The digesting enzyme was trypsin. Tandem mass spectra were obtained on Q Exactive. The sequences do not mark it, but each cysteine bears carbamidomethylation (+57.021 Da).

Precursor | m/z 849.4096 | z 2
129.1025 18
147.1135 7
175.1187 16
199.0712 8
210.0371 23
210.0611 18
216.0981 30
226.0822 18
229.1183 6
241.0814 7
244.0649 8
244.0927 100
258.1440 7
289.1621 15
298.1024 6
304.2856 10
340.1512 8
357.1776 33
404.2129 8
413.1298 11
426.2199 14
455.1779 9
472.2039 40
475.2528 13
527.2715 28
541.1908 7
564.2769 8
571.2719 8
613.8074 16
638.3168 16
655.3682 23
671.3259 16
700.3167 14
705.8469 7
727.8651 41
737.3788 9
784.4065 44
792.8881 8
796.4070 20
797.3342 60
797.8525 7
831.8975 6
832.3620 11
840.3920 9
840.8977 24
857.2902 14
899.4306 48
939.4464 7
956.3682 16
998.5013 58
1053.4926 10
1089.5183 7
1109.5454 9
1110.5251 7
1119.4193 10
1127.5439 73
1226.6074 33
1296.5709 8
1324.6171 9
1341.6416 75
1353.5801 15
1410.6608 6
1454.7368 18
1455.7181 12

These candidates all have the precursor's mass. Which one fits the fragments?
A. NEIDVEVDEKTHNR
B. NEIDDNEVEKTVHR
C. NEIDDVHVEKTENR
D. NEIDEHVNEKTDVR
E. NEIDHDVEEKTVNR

A - NEIDVEVDEKTHNR.

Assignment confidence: 99%
Marked peaks: 175.12 = y1; 289.16 = y2; 426.22 = y3; 527.27 = y4; 655.37 = y5; 784.41 = y6; 899.43 = y7; 998.50 = y8; 1127.54 = y9; 564.28 = y9^2+; 1226.61 = y10; 613.81 = y10^2+; 1341.64 = y11; 671.33 = y11^2+; 1454.74 = y12; 727.87 = y12^2+; 244.09 = b2; 357.18 = b3; 472.20 = b4; 571.27 = b5; 700.32 = b6; 1109.55 = y9-H2O; 1110.53 = y9-NH3; 1324.62 = y11-NH3; 226.08 = b2-H2O; 340.15 = b3-NH3; 455.18 = b4-NH3; 216.10 = a2; 840.39 = p-H2O^2+; 840.90 = p-NH3^2+; 229.12 = internal-ID; 258.14 = internal-EK